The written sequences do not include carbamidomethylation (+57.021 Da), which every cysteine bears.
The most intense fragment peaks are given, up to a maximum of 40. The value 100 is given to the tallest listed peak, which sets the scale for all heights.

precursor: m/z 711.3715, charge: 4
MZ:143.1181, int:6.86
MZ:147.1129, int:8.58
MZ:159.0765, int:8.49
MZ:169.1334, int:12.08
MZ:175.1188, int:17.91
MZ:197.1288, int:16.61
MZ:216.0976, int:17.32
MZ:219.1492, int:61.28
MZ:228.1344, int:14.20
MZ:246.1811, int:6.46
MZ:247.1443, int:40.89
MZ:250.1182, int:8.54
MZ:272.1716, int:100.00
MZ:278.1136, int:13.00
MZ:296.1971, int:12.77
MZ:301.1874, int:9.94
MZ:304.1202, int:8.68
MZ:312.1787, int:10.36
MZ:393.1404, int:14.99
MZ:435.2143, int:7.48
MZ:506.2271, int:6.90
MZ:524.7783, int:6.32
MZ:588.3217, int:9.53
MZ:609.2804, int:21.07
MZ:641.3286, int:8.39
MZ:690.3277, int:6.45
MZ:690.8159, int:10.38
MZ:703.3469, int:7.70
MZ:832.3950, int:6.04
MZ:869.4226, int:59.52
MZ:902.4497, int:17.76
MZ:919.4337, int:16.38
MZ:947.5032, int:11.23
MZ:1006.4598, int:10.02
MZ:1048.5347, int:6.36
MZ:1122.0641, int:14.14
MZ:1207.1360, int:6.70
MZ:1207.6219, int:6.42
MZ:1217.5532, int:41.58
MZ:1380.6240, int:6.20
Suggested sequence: SAGIASLGVGDRNIDRTELQTITSDPR - 60%
Neutral mass: 2841.457 Da
Labelled peaks: 159.0765: b2 | 175.1188: y1 | 216.0976: b3 | 272.1716: y2 | 1122.0641: y20^2

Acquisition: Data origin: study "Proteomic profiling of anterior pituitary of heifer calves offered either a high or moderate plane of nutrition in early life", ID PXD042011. The sample comes from Bos taurus. The protease here was trypsin. Fragmentation: HCD; instrument: Q Exactive HF.